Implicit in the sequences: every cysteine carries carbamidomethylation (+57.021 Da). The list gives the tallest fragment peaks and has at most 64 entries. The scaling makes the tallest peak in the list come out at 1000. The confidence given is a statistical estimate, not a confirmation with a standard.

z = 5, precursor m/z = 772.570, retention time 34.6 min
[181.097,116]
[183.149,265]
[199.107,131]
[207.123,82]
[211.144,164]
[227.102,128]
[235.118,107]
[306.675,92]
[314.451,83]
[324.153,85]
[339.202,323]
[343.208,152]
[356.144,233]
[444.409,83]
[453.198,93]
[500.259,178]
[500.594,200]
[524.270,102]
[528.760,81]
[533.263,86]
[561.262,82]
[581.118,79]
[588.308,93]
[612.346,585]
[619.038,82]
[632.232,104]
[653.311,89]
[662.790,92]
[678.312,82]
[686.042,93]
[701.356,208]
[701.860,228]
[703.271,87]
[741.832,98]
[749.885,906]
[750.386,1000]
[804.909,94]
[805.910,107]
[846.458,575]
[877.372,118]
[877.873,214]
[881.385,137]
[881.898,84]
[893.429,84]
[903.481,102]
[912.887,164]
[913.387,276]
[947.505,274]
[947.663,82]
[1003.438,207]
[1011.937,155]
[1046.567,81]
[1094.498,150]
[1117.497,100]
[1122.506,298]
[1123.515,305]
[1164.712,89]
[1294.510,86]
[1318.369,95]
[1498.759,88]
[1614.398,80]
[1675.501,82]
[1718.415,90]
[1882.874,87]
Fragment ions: {"343.21": "y3", "612.35": "y6", "306.68": "y6++", "846.46": "y8", "947.51": "y9", "1046.57": "y10", "588.31": "y11++", "701.36": "y13++", "1498.76": "y14", "749.89": "y14++", "500.26": "y14+++", "1122.51": "b9", "877.37": "b16++", "912.89": "b17++", "1011.94": "b19++", "804.91": "y15-H2O++", "324.15": "PPE internal", "339.20": "PLQ internal", "356.14": "PEE internal", "453.20": "PPEE internal", "653.31": "PPEEVT internal", "500.59": "y14+++ 13C", "701.86": "y13++ 13C", "750.39": "y14++ 13C", "877.87": "b16++ 13C", "913.39": "b17++ 13C", "1123.52": "b9 13C"}
Call: SNPQHRESWPGM(+15.99)GSGEAPTPLQPPEEVTPHPATPAR (strong)
Modifications: oxidation on M12 | Elemental formula: C166H252N50O55S | Backbone bonds with an ion: 12 of 35 | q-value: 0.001 | Taxon: Homo sapiens

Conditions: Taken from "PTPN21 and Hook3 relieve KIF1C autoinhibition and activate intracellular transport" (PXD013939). organism=Homo sapiens. Purified KIF1C-GFP (with or without PTPN21-FERM) crosslinked with BS3 or EDC/sulfo-NHS, quenched, reduced, alkylated, trypsin digested, C18 stage-tip desalted; nano LC-MS/MS on Orbitrap Fusion, HCD, top speed mode. Sample details: material: purified recombinant KIF1C-GFP; treatment: none (KIF1C alone); salt: 150 mM NaCl. Enzyme: trypsin. What were the spectra measured on? Orbitrap Fusion.